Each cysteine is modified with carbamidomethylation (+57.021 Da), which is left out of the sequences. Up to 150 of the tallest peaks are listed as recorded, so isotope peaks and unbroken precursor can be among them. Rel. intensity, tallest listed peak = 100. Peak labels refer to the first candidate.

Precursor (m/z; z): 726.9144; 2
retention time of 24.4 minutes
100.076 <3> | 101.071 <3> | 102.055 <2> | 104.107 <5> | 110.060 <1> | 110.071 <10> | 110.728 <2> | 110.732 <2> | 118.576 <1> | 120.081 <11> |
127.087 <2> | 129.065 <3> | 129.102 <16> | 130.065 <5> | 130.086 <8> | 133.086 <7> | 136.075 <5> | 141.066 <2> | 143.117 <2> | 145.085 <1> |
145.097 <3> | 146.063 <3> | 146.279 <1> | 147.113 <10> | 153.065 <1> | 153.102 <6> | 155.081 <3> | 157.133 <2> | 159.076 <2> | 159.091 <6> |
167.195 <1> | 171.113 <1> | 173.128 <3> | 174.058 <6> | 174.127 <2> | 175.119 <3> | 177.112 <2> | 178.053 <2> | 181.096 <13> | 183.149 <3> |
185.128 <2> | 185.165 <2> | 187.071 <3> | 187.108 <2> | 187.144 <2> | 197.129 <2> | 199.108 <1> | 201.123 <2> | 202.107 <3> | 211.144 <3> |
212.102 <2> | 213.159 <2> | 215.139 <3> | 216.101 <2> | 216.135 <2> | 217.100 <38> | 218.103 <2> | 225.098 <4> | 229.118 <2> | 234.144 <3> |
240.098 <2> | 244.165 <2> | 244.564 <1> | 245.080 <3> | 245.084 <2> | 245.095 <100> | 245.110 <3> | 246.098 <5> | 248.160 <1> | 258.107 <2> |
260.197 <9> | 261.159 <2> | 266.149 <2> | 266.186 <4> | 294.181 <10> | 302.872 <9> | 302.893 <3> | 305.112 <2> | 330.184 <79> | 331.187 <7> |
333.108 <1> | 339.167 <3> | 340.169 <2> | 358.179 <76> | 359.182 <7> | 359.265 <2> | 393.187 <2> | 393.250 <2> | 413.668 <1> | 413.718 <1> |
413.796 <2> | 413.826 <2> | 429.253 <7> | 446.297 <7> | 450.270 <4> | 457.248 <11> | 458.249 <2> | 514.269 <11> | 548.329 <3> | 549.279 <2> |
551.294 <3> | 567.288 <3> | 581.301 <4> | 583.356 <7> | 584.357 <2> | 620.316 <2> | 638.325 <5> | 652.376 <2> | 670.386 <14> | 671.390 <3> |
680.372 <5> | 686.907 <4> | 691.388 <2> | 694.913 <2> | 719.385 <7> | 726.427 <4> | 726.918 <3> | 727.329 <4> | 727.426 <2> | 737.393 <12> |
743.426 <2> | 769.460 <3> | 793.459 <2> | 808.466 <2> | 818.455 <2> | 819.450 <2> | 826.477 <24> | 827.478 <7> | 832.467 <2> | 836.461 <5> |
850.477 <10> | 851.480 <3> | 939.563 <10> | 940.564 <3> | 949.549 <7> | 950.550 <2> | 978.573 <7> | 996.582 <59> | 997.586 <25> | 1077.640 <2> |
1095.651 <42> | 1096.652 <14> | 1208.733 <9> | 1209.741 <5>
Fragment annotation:
110.071	immonium H
129.102	y1-H2O
130.086	y1-NH3
143.117	internal GL-CO
146.063	a1
147.113	y1
157.133	internal AL-CO
171.113	internal GL
174.058	b1
185.128	internal AL
185.165	internal LV-CO
187.108	internal VS
213.159	internal LV
217.100	a2
218.103	a2+i
225.098	internal SH
245.095	b2
246.098	b2+i
260.197	y2
330.184	a3
331.187	a3+i
358.179	b3
359.182	b3+i
359.265	y3
429.253	a4
446.297	y4
457.248	b4
458.249	b4+i
514.269	b5
548.329	y11²⁺
583.356	y5
584.357	y5+i
652.376	y6-H2O
670.386	y6
671.390	y6+i
726.918	parent²⁺
727.426	parent²⁺+i
769.460	y7
808.466	y8-H2O
826.477	y8
827.478	y8+i
939.563	y9
940.564	y9+i
978.573	y10-H2O
996.582	y10
997.586	y10+i
1077.640	y11-H2O
1095.651	y11
1096.652	y11+i
1208.733	y12
1209.741	y12+i
Likeliest peptide: (+42.01)-MALVGLGVSHSVLK (high)
Molecular formula: C65H113N17O18S
Precursor error: -1.9 ppm
Cleavages seen: 13 of 13
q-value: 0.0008
Protein match: Cytochrome b-c1 complex subunit 2, mitochondrial (Uqcrc2, Q9DB77)
Residues: 218-231
Taxon: Mus musculus
Neutral mass: 1451.814 Da

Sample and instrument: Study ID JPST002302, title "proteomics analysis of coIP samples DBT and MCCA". This sample is of Mus musculus origin. The sample: genotype: wild type; treatment: IgG control pull-down. Digestion: trypsin. Run on Q Exactive, fragmented with HCD.